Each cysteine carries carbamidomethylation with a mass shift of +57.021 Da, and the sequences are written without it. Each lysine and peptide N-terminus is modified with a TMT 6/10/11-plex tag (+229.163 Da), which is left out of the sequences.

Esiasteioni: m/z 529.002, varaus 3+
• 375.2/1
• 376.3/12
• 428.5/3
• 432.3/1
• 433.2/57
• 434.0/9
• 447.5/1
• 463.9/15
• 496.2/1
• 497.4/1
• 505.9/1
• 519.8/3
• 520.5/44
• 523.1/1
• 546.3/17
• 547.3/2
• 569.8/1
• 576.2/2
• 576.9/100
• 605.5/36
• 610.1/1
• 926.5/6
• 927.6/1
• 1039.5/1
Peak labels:
376.3  y1
433.2  y2
546.3  y3
428.5  b6++
926.5  b7
463.9  b7++
1039.5  b8
520.5  b8++
576.9  b9++
605.5  b10++
547.3  y3 13C
927.6  b7 13C
Peptide candidates:
1. PMQVIGALIGK, probability 90%
Modifications: only the fixed ones
Formula: C67[13C]8H131N15[15N]2O17S
Intensity explained: 92%
Backbone bonds with an ion: 5 of 10
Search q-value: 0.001
Protein's organism: Mus musculus
Precursor neutral mass: 1583.984 Da
Residues whose order the peaks leave open: P1-G6

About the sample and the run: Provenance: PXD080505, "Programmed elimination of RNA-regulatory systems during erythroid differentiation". Organisms in this study: Homo sapiens and Mus musculus. Sorted reticulocytes lysed in urea, reduced/alkylated, chloroform-methanol precipitated, Trypsin/LysC digested, TMT labeled, pooled, basic pH reversed-phase fractionated (12 fractions), nanoLC on Accucore C18, Orbitrap Lumos/Ascend with FAIMS in SPS-MS3 mode. Sample details: material: sorted blood reticulocytes; method: TMT multiplexed, SPS-MS3 with FAIMS; fraction: BPRP fraction 07. Digestion was done with trypsin. Ion dissociation was performed by CID. Low-resolution MS/MS; allow 0.5 m/z on fragment masses.